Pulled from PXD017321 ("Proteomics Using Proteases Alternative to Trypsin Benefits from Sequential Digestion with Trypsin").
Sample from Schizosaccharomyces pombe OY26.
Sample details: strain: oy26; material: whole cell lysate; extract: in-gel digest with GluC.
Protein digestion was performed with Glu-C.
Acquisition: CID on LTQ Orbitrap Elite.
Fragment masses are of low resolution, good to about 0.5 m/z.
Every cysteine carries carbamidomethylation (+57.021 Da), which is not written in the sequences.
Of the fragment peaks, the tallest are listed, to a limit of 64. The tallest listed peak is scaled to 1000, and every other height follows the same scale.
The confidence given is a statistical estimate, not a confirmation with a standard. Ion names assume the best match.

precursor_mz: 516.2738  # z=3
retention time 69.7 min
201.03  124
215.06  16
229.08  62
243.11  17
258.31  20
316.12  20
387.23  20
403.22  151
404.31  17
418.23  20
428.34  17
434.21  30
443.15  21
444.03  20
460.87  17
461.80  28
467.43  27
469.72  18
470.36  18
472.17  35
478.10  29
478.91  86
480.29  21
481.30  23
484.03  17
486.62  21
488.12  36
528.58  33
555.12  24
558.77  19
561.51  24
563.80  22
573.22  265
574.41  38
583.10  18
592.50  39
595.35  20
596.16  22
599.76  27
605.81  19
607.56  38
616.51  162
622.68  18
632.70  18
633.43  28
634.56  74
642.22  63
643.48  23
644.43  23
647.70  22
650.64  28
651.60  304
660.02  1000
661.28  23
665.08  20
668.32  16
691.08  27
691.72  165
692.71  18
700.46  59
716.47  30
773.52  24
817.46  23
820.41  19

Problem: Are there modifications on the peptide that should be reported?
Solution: None.

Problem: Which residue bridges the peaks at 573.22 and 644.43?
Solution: The step is 71.21; alanine (A) has residue mass 71.04 and matches it.

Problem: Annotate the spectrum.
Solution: 573.22 [y5+] | 644.43 [y6+ +A] | 616.51 [y12++] | 660.02 [y13++ +S] | 716.47 [y14++ +L] | 229.08 [b2+ +DL] | 316.12 [b3+ +S] | 700.46 [b14++] | 478.91 [b10-H2O++] | 201.03 [a2+] | 403.22 [y3+ or b4+] | 691.72 [b14-H2O++ or b14-NH3++] | 574.41 [y5+ M+1]

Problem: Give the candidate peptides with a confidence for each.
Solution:
1. DLSSDKLGSAGIVRE (prob. 99%)

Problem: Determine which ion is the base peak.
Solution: m/z 660.02 is assigned as y13++, that is, the last 13 residues (SSDKLGSAGIVRE), charge 2+.